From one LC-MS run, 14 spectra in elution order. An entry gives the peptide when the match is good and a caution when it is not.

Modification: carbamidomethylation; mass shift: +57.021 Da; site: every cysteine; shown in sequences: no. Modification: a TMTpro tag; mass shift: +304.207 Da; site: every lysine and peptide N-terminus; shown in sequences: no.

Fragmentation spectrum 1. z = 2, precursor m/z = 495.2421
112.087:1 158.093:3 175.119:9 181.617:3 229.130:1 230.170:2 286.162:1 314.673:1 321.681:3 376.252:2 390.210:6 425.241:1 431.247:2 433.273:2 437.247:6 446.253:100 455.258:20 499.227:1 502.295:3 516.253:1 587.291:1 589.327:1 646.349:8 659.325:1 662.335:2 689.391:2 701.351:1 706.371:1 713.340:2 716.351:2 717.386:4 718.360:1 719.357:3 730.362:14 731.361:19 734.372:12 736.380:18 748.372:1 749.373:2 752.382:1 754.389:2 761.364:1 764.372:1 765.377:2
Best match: AGS[Phospho]SGAR
Reliability: high
Ion assignments:
ion	m/z
imm. R-NH3	112.087
y1-NH3	158.093
y1	175.119
y2-NH3	229.130
b1	376.252
y4	390.210
b2	433.273
parent-H3PO4++	446.253
b3-H3PO4	502.295
y6-H3PO4	516.253
b4-H3PO4	589.327
b5-H3PO4	646.349
b6-H3PO4	717.386

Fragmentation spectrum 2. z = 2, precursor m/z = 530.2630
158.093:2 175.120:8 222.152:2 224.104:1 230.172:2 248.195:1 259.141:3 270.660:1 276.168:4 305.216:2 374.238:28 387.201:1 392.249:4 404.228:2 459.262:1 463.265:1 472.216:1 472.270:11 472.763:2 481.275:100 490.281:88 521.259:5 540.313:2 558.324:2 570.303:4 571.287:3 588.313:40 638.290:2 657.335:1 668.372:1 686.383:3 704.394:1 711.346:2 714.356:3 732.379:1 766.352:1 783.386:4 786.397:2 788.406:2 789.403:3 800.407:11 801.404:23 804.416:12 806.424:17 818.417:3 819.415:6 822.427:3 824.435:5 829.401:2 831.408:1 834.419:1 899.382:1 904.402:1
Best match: unassigned

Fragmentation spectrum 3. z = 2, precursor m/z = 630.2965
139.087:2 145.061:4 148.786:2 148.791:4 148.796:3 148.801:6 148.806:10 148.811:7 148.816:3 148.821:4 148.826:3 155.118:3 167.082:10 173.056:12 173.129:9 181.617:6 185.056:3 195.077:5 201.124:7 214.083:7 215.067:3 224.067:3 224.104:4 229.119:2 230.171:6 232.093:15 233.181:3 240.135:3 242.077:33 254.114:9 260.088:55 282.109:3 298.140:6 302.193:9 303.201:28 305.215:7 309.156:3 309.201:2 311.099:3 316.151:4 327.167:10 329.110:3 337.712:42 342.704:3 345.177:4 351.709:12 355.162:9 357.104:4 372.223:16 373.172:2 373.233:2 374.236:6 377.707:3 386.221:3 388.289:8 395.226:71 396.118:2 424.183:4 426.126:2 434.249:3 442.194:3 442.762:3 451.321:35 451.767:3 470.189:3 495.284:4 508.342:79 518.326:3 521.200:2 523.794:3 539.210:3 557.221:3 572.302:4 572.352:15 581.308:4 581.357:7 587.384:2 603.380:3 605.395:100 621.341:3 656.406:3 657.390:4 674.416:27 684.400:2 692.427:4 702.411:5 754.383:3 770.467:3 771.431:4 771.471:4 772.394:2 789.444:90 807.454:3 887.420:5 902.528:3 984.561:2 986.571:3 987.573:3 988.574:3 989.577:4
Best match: no confident match

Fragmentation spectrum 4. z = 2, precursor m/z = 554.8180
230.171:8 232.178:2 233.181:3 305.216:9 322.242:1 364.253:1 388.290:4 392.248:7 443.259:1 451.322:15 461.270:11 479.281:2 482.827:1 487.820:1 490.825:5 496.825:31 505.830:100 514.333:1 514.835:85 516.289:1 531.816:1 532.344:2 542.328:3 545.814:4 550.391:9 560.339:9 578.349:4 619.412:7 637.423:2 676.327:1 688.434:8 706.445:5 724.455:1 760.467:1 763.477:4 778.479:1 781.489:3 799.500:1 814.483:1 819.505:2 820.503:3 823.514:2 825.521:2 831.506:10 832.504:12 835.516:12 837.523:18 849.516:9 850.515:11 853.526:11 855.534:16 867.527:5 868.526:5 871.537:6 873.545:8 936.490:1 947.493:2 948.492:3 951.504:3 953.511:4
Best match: no reliable match

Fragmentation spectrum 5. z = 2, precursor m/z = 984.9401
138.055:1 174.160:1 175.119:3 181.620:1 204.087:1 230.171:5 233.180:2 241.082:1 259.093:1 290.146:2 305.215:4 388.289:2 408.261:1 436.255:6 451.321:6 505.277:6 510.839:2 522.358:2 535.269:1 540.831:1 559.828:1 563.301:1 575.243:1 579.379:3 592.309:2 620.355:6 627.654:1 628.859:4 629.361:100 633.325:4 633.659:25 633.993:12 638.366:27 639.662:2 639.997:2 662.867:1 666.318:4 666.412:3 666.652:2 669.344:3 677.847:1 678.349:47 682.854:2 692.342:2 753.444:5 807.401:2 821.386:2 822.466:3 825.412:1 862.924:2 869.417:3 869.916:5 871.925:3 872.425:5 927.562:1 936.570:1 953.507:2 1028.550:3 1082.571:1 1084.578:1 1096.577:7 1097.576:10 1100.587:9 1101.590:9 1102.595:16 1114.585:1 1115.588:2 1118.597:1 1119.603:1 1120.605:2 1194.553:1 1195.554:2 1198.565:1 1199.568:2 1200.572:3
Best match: unassigned

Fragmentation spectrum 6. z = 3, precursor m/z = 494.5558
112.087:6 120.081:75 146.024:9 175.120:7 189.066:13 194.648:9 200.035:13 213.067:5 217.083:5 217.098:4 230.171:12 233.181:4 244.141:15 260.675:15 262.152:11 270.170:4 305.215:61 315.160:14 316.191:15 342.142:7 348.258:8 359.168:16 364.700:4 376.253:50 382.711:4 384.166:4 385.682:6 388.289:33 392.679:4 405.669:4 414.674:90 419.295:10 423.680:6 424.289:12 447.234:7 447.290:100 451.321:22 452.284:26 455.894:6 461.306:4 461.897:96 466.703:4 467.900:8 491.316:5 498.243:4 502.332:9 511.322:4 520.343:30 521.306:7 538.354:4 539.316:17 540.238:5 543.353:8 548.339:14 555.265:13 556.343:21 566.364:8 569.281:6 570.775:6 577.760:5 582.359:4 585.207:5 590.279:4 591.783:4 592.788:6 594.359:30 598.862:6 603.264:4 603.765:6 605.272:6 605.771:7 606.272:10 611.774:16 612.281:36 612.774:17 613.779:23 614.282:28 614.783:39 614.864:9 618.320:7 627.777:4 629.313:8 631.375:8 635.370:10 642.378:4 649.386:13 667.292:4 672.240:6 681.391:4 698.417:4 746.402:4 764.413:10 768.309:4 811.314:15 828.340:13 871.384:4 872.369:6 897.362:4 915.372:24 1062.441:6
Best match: none found

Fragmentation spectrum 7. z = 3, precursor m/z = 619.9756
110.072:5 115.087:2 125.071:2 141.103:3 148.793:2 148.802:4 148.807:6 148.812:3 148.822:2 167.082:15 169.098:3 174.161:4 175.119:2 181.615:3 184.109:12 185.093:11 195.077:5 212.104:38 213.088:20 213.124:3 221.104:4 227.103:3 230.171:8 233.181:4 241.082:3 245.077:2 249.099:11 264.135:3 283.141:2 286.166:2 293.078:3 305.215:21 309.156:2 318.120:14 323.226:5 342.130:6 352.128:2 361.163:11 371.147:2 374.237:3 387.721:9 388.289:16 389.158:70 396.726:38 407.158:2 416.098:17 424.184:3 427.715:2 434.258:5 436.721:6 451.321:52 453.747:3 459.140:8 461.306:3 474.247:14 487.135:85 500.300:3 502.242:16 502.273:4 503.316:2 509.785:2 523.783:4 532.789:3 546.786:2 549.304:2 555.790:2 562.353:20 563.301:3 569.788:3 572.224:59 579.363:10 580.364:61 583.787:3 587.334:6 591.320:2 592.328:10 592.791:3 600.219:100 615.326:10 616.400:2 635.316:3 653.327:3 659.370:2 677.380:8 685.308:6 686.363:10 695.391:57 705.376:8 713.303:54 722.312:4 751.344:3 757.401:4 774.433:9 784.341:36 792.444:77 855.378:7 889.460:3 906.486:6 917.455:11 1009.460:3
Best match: not identified

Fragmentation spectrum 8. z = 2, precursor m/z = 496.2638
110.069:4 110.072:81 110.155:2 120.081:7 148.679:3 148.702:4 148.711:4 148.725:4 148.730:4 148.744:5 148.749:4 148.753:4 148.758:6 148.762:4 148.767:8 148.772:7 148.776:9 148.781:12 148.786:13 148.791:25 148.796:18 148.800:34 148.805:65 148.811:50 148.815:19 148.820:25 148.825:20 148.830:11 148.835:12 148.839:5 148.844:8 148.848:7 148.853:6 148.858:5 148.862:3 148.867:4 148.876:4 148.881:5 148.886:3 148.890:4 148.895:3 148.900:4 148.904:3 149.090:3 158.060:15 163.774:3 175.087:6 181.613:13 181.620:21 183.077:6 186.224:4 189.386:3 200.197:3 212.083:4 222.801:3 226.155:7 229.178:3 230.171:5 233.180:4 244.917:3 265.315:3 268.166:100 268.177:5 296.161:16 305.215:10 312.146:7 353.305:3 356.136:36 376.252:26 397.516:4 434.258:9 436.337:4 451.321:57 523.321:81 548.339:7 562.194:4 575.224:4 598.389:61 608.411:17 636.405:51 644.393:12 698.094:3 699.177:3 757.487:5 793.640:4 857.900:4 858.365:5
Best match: none found

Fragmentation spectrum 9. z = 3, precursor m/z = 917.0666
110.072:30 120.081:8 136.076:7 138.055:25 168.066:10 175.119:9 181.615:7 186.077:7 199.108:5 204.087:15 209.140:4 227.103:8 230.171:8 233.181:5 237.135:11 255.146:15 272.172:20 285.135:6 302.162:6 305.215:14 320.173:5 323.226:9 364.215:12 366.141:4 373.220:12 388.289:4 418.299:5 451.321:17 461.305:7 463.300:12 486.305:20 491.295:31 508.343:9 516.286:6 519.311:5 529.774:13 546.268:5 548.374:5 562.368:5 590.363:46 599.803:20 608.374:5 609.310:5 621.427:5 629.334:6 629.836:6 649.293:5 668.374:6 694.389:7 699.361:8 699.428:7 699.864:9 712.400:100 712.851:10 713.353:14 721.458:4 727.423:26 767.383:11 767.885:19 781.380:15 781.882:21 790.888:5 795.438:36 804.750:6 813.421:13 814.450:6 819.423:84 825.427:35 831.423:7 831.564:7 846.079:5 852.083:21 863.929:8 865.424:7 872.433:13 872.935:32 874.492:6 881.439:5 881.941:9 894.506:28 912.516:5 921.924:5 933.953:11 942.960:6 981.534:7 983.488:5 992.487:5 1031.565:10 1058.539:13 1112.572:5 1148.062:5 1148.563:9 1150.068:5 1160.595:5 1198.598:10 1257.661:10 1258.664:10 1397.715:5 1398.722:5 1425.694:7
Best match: no confident match

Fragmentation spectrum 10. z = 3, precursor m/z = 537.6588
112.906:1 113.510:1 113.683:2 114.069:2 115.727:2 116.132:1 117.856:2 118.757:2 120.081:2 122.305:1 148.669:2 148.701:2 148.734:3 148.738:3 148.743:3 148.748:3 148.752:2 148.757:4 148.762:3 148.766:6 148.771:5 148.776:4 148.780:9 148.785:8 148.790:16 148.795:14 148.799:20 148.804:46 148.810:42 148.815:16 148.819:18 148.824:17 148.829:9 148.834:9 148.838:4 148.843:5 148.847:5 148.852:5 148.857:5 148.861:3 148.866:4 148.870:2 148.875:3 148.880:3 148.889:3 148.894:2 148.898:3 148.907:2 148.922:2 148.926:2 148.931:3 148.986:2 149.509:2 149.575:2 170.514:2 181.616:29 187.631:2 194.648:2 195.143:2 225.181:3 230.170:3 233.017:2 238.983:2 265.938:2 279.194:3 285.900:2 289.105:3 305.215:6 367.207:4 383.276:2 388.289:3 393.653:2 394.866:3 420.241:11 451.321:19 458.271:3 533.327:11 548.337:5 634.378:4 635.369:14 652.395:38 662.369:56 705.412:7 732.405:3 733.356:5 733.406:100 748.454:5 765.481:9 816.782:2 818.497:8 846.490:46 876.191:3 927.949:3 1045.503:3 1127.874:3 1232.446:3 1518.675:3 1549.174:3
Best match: DLEALLNSK
Reliability: high
Ion assignments:
ion	m/z
whole tag	305.215
b1	420.241
y1	451.321
b2	533.327
a3	634.378
y3-NH3	635.369
y3	652.395
b3	662.369
a4	705.412
b4	733.406
y4-NH3	748.454
y4	765.481
a5	818.497
b5	846.490

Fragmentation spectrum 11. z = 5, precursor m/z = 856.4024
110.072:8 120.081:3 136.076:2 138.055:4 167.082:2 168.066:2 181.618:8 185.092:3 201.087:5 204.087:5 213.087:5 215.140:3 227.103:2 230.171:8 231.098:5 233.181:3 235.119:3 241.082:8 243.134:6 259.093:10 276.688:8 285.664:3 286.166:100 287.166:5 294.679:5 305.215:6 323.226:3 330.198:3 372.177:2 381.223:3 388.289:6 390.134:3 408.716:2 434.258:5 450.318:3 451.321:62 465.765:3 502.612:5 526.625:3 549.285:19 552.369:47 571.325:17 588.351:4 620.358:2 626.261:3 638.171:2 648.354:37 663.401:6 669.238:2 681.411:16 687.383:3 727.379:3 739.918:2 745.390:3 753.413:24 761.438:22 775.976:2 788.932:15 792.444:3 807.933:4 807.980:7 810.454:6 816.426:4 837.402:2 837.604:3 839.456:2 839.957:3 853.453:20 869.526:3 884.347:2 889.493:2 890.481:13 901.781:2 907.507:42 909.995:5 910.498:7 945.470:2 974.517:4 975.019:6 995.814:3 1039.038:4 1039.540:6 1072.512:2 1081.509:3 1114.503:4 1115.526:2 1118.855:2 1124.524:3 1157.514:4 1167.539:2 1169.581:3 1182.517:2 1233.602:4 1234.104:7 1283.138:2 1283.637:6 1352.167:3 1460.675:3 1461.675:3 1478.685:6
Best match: unidentified

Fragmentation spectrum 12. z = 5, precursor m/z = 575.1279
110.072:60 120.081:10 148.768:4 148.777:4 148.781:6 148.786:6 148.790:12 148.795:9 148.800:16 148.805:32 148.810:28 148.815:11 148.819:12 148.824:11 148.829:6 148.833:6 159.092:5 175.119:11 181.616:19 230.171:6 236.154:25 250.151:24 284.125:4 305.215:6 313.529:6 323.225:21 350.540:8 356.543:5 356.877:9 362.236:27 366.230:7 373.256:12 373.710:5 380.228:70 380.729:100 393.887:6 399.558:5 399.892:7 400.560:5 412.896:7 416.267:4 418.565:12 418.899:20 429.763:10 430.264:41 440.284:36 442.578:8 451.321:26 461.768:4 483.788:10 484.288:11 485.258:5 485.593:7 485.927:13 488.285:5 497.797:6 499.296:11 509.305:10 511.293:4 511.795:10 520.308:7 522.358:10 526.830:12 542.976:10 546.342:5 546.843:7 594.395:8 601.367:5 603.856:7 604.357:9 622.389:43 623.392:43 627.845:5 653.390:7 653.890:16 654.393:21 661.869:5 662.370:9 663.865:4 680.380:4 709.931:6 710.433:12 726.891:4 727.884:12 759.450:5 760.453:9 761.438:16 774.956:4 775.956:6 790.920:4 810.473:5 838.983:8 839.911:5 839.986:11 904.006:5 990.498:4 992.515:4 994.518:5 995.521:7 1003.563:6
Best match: no confident match

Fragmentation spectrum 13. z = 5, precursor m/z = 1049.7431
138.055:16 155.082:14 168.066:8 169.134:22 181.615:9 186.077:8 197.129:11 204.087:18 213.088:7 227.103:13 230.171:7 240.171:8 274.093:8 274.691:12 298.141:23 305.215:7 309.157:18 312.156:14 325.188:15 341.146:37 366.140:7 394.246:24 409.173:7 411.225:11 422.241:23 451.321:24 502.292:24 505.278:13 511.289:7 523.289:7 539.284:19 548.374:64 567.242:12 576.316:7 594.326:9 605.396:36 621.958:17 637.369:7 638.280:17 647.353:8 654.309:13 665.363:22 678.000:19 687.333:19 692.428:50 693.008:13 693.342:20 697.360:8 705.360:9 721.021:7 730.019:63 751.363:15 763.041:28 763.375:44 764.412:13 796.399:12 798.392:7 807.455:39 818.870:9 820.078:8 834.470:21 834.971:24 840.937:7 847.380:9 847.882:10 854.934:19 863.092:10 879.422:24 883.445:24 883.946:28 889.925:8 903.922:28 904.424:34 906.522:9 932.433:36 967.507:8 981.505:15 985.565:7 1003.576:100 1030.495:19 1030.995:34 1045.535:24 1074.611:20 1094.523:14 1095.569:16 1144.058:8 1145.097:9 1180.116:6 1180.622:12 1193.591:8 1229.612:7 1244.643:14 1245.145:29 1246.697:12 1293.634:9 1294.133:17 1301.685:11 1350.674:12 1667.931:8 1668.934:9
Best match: unassigned

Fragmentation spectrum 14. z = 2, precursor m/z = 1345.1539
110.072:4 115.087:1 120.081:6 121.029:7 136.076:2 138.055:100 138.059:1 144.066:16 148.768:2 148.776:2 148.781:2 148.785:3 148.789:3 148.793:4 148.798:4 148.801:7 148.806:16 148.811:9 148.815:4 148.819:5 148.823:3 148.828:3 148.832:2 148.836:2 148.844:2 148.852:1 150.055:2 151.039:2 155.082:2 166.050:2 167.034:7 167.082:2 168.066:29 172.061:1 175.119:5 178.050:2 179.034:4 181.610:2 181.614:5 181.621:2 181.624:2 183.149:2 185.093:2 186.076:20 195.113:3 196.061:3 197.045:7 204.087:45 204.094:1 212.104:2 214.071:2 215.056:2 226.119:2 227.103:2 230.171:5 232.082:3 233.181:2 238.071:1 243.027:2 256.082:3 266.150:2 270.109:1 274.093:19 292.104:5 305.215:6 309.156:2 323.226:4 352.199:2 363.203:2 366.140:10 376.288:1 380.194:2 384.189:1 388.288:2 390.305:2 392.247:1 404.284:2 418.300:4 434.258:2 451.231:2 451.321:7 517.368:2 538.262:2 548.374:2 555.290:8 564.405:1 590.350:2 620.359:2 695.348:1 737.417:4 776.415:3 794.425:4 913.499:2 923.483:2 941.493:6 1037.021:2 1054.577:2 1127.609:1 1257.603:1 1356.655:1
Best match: no reliable match

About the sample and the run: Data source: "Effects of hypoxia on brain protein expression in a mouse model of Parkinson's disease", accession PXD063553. Sample: Mus musculus. Substantia nigra lysed in urea/SDS EPPS buffer, reduced, alkylated, SP3 cleanup, Lys-C/trypsin digestion, TMTpro labelling and pooling; Fe-NTA phosphopeptide enrichment, flow-through for total proteome with basic reversed-phase fractionation; Orbitrap Fusion Lumos/Eclipse LC-MS/MS. Sample details: strain: C57BL/6J; material: substantia nigra; extract: phosphopeptide enrichment (Fe-NTA); method: TMTpro multiplex, Orbitrap LC-MS/MS; mixed conditions: alpha-synuclein monomer or preformed fibril injection, normoxia (21% oxygen) or hypoxia (11% oxygen). Digestion of the proteins employed trypsin. Precursors were fragmented using HCD.